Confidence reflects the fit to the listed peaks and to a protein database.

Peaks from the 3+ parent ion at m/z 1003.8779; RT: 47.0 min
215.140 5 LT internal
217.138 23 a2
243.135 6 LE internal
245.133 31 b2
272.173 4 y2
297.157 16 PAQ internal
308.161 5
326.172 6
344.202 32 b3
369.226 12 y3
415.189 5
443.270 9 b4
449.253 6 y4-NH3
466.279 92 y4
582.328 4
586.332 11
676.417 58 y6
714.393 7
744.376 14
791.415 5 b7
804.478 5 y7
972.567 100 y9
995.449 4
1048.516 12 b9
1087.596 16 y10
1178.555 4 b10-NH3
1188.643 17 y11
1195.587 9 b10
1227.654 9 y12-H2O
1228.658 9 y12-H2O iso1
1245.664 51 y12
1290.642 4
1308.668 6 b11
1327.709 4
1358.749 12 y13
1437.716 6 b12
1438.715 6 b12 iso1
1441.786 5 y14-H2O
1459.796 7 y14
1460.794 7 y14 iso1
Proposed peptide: MLVVSNFQEFLELTLGTDPAQPLPPPR, 99%
Modifications: none; Elemental formula: C138H217N33O40S; Calculated mass: 3008.5681 Da; Precursor mass error: +14.5 ppm; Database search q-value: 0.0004; Protein: UV-stimulated scaffold protein A (UVSSA, Q2YD98); Location: 77-103; Observed mass: 3008.612 Da; Residues the ladder does not order: M1-L2, S5-F7, Q8-E9, P19-A20, P22-L23, P26-R27

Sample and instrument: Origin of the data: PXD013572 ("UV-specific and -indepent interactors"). The sample was taken from Homo sapiens. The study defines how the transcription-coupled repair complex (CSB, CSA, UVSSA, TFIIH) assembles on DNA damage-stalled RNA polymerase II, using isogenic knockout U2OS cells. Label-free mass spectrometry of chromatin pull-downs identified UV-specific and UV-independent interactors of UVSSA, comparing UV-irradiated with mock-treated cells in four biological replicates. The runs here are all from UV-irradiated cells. Proteins were digested with trypsin. The fragmentation method was HCD, and the measurements were made on Q Exactive.